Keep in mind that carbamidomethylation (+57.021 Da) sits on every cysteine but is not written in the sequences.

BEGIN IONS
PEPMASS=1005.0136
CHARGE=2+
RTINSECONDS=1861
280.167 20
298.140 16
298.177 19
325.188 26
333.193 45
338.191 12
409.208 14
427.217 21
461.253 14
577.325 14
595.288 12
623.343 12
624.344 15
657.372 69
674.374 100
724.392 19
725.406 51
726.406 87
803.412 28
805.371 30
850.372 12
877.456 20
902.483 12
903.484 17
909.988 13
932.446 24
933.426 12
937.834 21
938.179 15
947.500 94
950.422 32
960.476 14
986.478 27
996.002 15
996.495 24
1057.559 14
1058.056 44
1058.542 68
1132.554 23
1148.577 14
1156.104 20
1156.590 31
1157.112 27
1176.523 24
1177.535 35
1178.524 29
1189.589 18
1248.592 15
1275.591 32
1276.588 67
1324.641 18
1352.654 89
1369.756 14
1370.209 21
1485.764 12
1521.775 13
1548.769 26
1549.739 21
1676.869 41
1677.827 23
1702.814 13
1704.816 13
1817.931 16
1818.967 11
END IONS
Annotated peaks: {"y2 +WK": 333.193, "y3 +Q": 461.253, "y5 +PV": 657.372, "y7 +GY": 877.456, "y16++": 947.500, "b8": 932.446, "b10 +SL": 1132.554, "b11 +G": 1189.589, "b11++": 595.288, "b12 +Y": 1352.654, "b14 +PV": 1548.769, "y6-NH3": 803.412, "y15-H2O": 1818.967, "y15-H2O++": 909.988, "parent-H2O++": 996.002, "parent-NH3++": 996.495, "int(PVQ)": 325.188}
Peptide: DGVRFEEVSLGYPVQWK
Est. probability: 0.90
Theoretical neutral mass: 2008.0054 Da
Bonds covered: 7 of 16
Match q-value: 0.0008
Taxon: Myxococcus xanthus
Neutral mass: 2008.013 Da
Stretches of unproven order: G2-V8, S9-L10, P13-V14, W16-K17
Another precursor seems to contribute: RSDTPEYTPEVPVTEPVPEAPAQEASAFLVEPPPAHR (4+), giving y5 577.325, y6 674.374, y8 902.483, b8 950.422, b10 1176.523, b11 1275.591

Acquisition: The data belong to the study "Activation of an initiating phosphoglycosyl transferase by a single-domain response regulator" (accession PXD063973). The sample originates from Myxococcus xanthus DK 1622. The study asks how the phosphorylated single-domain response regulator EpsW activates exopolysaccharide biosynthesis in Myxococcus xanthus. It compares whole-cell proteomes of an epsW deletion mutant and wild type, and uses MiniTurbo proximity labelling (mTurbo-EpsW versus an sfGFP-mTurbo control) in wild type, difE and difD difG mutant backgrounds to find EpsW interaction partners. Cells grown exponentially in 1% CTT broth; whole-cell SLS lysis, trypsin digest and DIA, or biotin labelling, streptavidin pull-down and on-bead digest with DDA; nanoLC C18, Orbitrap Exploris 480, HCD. Sample details: strain: DK1622 background; material: cells. Proteolysis was carried out with trypsin. Fragmentation by HCD; spectra measured on Orbitrap Exploris 480.